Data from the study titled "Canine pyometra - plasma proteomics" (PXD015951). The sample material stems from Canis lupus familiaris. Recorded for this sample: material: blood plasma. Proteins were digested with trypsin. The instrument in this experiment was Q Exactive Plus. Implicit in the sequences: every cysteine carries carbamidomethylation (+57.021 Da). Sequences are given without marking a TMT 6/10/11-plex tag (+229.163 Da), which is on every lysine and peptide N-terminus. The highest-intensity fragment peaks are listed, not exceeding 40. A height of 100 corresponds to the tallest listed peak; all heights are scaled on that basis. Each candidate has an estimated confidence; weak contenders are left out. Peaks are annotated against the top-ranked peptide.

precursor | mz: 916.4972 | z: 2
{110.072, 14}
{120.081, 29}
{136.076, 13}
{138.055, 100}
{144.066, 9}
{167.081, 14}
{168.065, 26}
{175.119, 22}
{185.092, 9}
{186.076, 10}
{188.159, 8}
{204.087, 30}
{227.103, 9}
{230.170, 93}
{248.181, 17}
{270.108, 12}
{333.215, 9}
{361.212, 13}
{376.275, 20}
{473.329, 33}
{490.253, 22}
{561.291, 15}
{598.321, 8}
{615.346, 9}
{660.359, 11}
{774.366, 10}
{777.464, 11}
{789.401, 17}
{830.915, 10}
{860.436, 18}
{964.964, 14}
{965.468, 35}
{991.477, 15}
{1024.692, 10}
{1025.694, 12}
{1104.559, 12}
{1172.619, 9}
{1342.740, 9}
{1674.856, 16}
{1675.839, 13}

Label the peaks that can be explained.
y1 (175.119); whole tag (230.170); a1 (333.215); b1 (361.212); b2 (490.253); b3 (561.291); y5-17 (598.321); y5 (615.346); b4 (660.359); b5 (789.401); b6 (860.436); b7 (991.477); b8 (1104.559); y12 (1342.740)

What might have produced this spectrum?
MEAVEAMLLPETLR (99%)

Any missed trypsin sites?
None present.